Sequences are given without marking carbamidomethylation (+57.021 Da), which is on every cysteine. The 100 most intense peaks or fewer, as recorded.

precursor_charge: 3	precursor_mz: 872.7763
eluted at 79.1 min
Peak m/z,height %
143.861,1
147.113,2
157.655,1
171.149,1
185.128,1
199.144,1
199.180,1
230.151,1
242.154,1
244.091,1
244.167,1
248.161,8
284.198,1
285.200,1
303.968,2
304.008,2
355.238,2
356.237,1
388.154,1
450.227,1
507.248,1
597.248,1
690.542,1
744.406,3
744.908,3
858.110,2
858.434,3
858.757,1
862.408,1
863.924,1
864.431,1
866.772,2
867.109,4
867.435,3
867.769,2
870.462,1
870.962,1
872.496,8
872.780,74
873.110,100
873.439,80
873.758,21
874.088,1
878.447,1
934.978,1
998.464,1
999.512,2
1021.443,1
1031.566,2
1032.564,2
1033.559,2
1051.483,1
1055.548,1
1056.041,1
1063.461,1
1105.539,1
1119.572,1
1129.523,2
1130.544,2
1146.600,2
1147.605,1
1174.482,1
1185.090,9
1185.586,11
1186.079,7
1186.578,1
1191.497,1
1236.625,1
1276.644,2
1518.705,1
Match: TIQRQEEEDLLRVEEQLGSDTK
Match confidence: 90%
Lower-ranked matches: none in contention
Mods: none; Chemical formula: C108H182N32O43; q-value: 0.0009; Observed mass: 2615.307 Da
Fragment matches: 873.110: prec^3 isotope; 873.439: prec^3 2nd isotope; 872.780: prec^3; 1185.586: b20^2 isotope; 1185.090: b20^2; 248.161: y2; 1186.079: b20^2 2nd isotope; 867.109: prec-NH3^3; 744.908: y13^2 isotope; 744.406: y13^2; 1129.523: b9; 147.113: y1; 866.772: prec-H2O^3; 1055.548: b17^2; 507.248: y5; 934.978: b15^2; 230.151: y2-H2O; 1186.578: b20^2 3rd isotope; 870.962: b14^2 isotope; 1105.539: y10; 870.462: b14^2; 450.227: y4

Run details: The biological source of the sample is Bos taurus. Sample conditions: material: testes parenchyma. The digesting enzyme was trypsin. Spectra were recorded on Q Exactive using HCD fragmentation.